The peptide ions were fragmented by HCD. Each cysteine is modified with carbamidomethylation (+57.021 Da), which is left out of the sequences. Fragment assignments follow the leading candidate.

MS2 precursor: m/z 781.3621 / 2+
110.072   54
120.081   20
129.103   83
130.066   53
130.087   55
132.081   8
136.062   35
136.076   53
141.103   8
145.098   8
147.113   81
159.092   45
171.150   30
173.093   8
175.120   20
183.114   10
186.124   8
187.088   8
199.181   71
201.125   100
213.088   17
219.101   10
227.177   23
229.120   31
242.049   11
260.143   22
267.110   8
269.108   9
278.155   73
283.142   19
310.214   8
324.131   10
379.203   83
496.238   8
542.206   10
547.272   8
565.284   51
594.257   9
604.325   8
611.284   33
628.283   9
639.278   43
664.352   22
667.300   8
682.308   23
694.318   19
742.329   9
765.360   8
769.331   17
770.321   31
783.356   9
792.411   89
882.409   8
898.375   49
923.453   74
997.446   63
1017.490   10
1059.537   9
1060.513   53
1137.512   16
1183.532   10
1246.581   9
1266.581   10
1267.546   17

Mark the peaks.
a2 = 201.125, y7 = 792.411, y3 = 379.203, y1-H2O = 129.103, y1 = 147.113, y8 = 923.453, y2 = 278.155, b10 = 997.446, y1-NH3 = 130.087, imm H = 110.072, y9 = 1060.513, y4 = 565.284, b9 = 898.375, imm W = 159.092, b6 = 639.278, a6 = 611.284, b2 = 229.120, b7 = 770.321, y5 = 664.352, y2-H2O = 260.143, internal GEH = 324.131, b11 = 1183.532, internal HM = 269.108, y11 = 1246.581, y4-H2O = 547.272, internal EH = 267.110

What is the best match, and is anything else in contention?
DLSGEHMGAVWTMK 0.99

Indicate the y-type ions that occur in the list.
y1, y2, y3, y4, y5, y7, y8, y9 and y11.